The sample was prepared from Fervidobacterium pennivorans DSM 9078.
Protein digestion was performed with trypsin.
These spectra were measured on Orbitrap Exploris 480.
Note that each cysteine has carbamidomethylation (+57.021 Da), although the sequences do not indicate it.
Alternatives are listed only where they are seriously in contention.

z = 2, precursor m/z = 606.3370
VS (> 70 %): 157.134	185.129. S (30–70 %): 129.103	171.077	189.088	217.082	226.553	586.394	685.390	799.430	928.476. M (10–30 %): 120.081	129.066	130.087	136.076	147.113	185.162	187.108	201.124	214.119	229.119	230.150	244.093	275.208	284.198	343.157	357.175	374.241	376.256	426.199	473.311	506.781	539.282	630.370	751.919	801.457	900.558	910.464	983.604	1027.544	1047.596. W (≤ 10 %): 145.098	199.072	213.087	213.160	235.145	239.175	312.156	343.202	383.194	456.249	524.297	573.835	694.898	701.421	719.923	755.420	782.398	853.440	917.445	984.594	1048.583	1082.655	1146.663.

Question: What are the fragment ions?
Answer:
| m/z | ion |
|---|---|
| 147.113 | y(1) |
| 374.241 | y(3) |
| 473.311 | y(4) |
| 685.390 | y(6) |
| 343.202 | y(6)++ |
| 799.430 | y(7) |
| 928.476 | y(8) |
| 1027.544 | y(9) |
| 185.129 | b(2) |
| 284.198 | b(3) |
| 129.103 | y(1)-H2O |
| 130.087 | y(1)-NH3 |
| 910.464 | y(8)-H2O |
| 157.134 | a(2) |
| 312.156 | internal PDV |
| 426.199 | internal NPDV |
| 456.249 | internal LVEN |
| 539.282 | internal PDVNI |

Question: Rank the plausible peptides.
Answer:
#1 ALVENPDVNIK, 99%
Another precursor seems to contribute: TDVNELVM[Oxidation]AKDPLTKK (3+, m/z 606.66): b(2) 217.082, y(2) 275.208, y(3) 376.256, y(5) 586.394, y(6) 701.421, y(8) 900.558, y(9) 1047.596, y(10) 1146.663